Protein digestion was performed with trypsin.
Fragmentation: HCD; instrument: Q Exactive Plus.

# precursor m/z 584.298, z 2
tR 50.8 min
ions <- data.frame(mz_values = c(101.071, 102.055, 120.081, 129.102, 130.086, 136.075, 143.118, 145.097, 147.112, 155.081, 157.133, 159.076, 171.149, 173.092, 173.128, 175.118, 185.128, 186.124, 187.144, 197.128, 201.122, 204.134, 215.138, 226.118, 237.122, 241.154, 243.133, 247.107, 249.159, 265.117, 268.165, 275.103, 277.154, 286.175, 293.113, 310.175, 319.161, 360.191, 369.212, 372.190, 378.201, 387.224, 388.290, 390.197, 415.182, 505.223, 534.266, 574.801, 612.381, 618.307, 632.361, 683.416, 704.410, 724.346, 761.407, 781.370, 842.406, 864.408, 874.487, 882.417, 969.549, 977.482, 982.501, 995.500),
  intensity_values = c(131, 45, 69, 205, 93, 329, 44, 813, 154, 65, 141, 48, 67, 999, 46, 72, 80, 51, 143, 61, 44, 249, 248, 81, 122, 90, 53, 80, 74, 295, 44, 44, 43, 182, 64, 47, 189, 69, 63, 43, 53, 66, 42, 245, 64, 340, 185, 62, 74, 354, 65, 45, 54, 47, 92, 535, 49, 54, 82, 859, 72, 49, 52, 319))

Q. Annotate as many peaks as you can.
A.
147.11	y_1
204.13	y_2
319.16	y_3
390.20	y_4
505.22	y_5
618.31	y_6
781.37	y_7
882.42	y_8
995.50	y_9
173.09	b_2
286.18	b_3
387.22	b_4
129.10	y_1-18
130.09	y_1-17
186.12	y_2-18
372.19	y_4-18
864.41	y_8-18
977.48	y_9-18
155.08	b_2-18
268.17	b_3-18
369.21	b_4-18
145.10	a_2
157.13	AI-28 internal
185.13	AI internal
187.14	IT-28 internal
197.13	IT-18 internal
215.14	IT internal
237.12	TY-28 internal
247.11	TY-18 internal
249.16	YI-28 internal
265.12	TY internal
277.15	YI internal
360.19	ITY-18 internal
378.20	ITY internal
415.18	IDAD internal
136.08	Y immonium

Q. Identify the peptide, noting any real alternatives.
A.
  TAITYIDADGK	99%